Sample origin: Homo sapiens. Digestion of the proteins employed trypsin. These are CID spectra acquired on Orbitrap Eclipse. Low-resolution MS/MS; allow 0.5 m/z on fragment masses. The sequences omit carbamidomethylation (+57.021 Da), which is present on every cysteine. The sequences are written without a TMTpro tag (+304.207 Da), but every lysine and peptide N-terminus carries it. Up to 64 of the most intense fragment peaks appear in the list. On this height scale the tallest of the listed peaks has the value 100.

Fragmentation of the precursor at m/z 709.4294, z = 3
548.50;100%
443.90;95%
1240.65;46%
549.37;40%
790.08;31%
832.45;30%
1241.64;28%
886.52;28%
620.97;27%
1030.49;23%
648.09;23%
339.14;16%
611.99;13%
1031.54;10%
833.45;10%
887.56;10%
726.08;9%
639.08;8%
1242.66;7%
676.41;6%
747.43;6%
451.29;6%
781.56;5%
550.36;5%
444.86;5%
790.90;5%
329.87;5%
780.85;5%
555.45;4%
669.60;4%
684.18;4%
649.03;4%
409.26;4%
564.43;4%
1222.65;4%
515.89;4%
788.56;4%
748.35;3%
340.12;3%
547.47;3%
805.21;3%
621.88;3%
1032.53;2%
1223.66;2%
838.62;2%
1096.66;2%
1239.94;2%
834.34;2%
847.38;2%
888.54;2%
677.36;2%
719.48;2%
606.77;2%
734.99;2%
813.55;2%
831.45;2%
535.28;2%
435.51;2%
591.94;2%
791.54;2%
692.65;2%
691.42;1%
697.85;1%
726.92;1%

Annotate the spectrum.
y1+ +K = 451.29 | y3+ +QP = 676.41 | y3++ = 339.14 | y5+ +PL = 886.52 | y5++ = 443.90 | y7+ +PI = 1096.66 | y9++ +PT = 648.09 | b2+ +ET = 535.28 | b5+ +PSL = 832.45 | b7+ +PT = 1030.49 | b7++ = 515.89 | b8++ +P = 564.43 | b9+ +I = 1240.65 | b9++ = 620.97 | b10++ +P = 669.60 | b11++ +L = 726.08 | b12++ +Q = 790.08 | y9-H2O++ = 639.08 | b8-H2O++ = 555.45 | b9-H2O+ = 1222.65 | b9-H2O++ = 611.99 | y2+ or y7++ = 548.50 | y3+ M+1 = 677.36 | b5+ M+1 = 833.45 | y5+ M+1 = 887.56 | b7+ M+1 = 1031.54 | b9-H2O+ M+1 = 1223.66 | b9+ M+1 = 1241.64

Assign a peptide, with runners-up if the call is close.
ETPSLPTPIPLQPK
Probability correct: 99%
Also possible: none found

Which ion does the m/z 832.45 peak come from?
The peak at m/z 832.45 is b5+: the first 5 residues (ETPSL), charge 1+.